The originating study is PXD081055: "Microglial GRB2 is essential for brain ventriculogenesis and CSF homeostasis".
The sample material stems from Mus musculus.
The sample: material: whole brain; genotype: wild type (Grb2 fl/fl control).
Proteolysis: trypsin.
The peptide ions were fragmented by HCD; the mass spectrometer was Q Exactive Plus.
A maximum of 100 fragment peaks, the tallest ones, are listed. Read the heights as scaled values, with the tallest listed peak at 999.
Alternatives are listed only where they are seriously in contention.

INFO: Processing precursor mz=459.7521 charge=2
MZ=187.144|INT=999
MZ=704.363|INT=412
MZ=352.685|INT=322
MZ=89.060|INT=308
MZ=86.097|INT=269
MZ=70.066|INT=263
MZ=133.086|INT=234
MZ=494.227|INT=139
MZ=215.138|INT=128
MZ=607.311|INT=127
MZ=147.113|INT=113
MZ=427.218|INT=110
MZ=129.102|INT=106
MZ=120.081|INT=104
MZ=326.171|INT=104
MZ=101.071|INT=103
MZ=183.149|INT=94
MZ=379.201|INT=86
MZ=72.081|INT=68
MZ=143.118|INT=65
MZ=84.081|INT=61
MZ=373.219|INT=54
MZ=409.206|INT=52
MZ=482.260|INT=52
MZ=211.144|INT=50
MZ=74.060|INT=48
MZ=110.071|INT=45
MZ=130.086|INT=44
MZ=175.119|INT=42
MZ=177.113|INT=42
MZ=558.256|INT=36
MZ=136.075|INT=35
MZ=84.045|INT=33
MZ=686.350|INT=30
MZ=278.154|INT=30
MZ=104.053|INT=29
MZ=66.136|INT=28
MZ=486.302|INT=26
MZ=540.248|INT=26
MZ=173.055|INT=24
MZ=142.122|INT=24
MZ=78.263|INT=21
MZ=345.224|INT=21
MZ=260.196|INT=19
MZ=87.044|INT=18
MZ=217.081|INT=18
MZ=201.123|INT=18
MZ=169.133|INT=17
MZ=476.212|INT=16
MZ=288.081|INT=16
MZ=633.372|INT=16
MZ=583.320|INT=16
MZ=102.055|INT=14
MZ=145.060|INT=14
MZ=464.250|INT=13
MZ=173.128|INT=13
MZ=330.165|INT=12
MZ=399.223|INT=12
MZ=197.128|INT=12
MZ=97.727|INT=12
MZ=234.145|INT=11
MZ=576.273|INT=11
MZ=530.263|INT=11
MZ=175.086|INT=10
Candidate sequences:
* TLPLDTMK 0.99
PTMs: none; Monoisotopic mass: 917.4892 Da; Precursor error: +0.5 ppm; Explained intensity: 69%; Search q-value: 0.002; Protein: Microtubule-associated protein 2 (Map2, P20357); Protein positions: 321-328; Residues the ladder does not order: T1-L2
Assignments:
  187.14 a2
  704.36 y6
  352.69 y6 2+
  86.10 immonium L/I
  70.07 immonium P
  494.23 y4
  215.14 b2
  607.31 y5
  147.11 y1
  427.22 internal PLDT
  129.10 y1-H2O
  326.17 internal PLD
  183.15 internal LP-CO
  379.20 y3
  84.08 immonium K-NH3
  211.14 internal LP
  74.06 a1
  130.09 y1-NH3
  558.26 internal PLDTM
  686.35 y6-H2O
  278.15 y2
  104.05 immonium M
  217.08 internal DT
  476.21 y4-H2O
  330.17 internal LDT
  197.13 b2-H2O